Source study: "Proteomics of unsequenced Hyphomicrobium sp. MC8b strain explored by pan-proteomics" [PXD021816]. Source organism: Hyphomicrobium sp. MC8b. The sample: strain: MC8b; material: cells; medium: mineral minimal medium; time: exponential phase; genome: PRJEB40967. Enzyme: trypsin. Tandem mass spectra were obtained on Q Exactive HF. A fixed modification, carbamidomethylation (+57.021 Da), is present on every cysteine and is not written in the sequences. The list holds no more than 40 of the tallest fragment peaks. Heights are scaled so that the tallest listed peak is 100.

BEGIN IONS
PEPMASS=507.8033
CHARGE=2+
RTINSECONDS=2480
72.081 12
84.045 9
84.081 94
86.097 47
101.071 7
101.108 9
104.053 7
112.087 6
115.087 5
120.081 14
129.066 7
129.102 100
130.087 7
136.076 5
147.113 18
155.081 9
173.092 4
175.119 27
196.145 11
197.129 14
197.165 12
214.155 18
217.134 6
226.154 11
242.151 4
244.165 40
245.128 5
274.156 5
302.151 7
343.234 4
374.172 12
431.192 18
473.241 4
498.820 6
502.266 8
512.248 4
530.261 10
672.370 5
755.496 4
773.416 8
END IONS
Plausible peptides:
#1 KIGPFEVPK (firm, 99%)
Modifications: none; Molecular formula: C49H79N11O12; Calculated mass: 1013.5910 Da; Mass error: +1.1 ppm; Share of listed intensity explained: 69%; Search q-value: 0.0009; Observed mass: 1013.592 Da
Peaks accounted for: y1-H2O+ at 129.10, imm(K-NH3) at 84.08, imm(L/I) at 86.10, y2+ at 244.17, internal GPFE at 431.19, y1+ at 147.11, imm(F) at 120.08, internal PFE at 374.17, imm(V) at 72.08, y2-H2O+ at 226.15, a1+ at 101.11, imm(E-H2O) at 84.05, y7+ at 773.42, internal GPF at 302.15, y1-NH3+ at 130.09, b6+ at 672.37, y3+ at 343.23, internal PFEV at 473.24